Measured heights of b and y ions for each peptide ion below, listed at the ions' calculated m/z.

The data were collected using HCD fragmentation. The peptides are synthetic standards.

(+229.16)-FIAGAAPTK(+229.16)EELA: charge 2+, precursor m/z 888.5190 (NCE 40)
377.239/100[b1] 490.323/45[b2] 561.360/23[b3] 618.381/33[b4]
658.411/4[b9²⁺] 689.418/39[b5] 722.932/4[b10²⁺] 760.456/27[b6]
787.453/7[b11²⁺] 818.482/8[y5] 857.508/2[b7] 919.530/3[y6]
1016.583/25[y7] 1087.620/7[y8] 1158.657/3[y9] 1215.678/6[y10]
1286.715/5[y11] 1399.799/2[y12]

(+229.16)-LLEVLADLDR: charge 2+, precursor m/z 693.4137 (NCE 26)
175.119/76[y1] 290.146/3[y2] 343.254/30[b1] 403.230/100[y3]
456.338/16[b2] 518.257/5[y4] 585.381/22[b3] 589.294/7[y5]
702.378/11[y6] 797.533/18[b5] 801.446/17[y7] 868.570/13[b6]
930.489/17[y8] 983.597/99[b7] 1043.573/35[y9] 1096.682/6[b8]
1211.708/59[b9]

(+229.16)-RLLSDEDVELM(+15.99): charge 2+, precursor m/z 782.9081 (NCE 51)
166.053/100[y1] 279.137/11[y2] 386.271/30[b1] 407.753/87[b5²⁺]
472.274/19[b6²⁺] 499.355/8[b2] 529.788/66[b7²⁺] 612.439/7[b3]
699.471/7[b4] 814.498/63[b5] 943.541/15[b6] 1058.568/47[b7]

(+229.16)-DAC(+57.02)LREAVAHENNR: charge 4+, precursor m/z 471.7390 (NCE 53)
175.119/100[y1] 289.162/21[y2] 335.157/11[y5²⁺] 345.197/95[b1]
403.205/57[y3] 416.234/53[b2] 423.229/90[b5²⁺] 487.750/63[b6²⁺]
523.269/36[b7²⁺] 532.247/65[y4] 572.803/18[b8²⁺] 576.265/85[b3]
608.321/5[b9²⁺] 669.306/10[y5] 689.349/25[b4] 740.343/6[y6]

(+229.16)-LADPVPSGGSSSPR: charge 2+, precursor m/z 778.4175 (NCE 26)
175.119/1[y1] 272.172/2[y2] 343.254/12[b1] 414.291/9[b2]
529.318/100[b3] 626.371/2[b4] 725.440/14[b5] 831.396/15[y9]
1027.517/100[y11] 1142.544/7[y12] 1213.581/9[y13] 1284.663/3[b12]

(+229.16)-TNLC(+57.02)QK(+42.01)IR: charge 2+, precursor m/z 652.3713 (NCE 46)
175.119/100[y1] 288.203/15[y2] 331.218/35[b1] 445.261/72[b2]
458.309/10[y3] 558.345/34[b3] 586.367/9[y4] 718.376/20[b4]
746.398/7[y5] 846.434/15[b5] 859.482/3[y6] 973.525/6[y7]
1016.540/1[b6]

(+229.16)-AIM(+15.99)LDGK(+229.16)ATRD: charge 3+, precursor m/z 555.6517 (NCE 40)
290.146/4[y2] 301.207/22[b1] 391.194/2[y3] 410.248/1[y5²⁺]
414.291/21[b2] 438.759/100[y6²⁺] 462.231/3[y4] 552.814/4[y8²⁺]
561.327/4[b3] 602.362/2[b7²⁺] 688.405/2[b9²⁺] 789.438/3[b5]
876.510/3[y6] 991.537/2[y7] 1104.621/1[y8]

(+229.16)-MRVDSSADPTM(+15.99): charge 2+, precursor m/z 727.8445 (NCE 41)
166.053/20[y1] 267.101/17[y2] 361.211/4[b1] 364.154/10[y3]
409.723/3[b5²⁺] 453.239/8[b6²⁺] 488.758/10[b7²⁺] 517.312/5[b2]
546.271/100[b8²⁺] 594.798/5[b9²⁺] 616.380/3[b3] 645.321/1[b10²⁺]
731.407/20[b4] 818.439/3[b5] 905.471/8[b6] 976.508/9[b7]
1091.535/54[b8]

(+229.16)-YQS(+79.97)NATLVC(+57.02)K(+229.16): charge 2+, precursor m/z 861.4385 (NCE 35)
376.276/80[y1] 393.234/85[b1] 521.292/55[b2] 536.306/100[y2]
635.375/63[y3] 748.459/44[y4] 849.507/29[y5] 920.544/21[y6]
1034.587/21[y7]

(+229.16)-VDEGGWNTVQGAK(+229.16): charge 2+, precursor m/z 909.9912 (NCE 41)
329.239/34[b1] 376.276/48[y1] 444.266/100[b2] 447.313/19[y2]
504.334/47[y3] 573.308/31[b3] 630.330/22[b4] 632.393/31[y4]
687.351/45[b5] 688.362/12[y11²⁺] 731.461/13[y5] 832.509/9[y6]
873.430/19[b6] 946.552/7[y7] 987.473/32[b7] 1088.521/14[b8]
1132.631/1[y8] 1187.589/4[b9] 1189.653/2[y9] 1246.674/2[y10]
1315.648/3[b10] 1372.669/3[b11] 1375.717/1[y11]

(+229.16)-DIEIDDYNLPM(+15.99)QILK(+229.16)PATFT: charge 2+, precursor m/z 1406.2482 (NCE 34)
267.134/2[y2] 345.197/69[b1] 368.182/2[y3] 458.281/36[b2]
536.271/26[y5] 587.324/94[b3] 700.408/35[b4] 815.435/70[b5]
893.529/56[y6] 930.462/100[b6] 1006.613/25[y7] 1093.525/32[b7]
1119.698/15[y8] 1138.616/37[b15²⁺] 1207.568/79[b8] 1222.661/4[b17²⁺]
1247.756/5[y9] 1273.185/2[b18²⁺] 1320.652/76[b9] 1417.705/2[b10]
1491.844/12[y11] 1564.740/1[b11] 1604.928/2[y12] 1692.799/2[b12]
1718.971/1[y13] 1805.883/1[b13] 1882.035/1[y14] 1918.967/1[b14]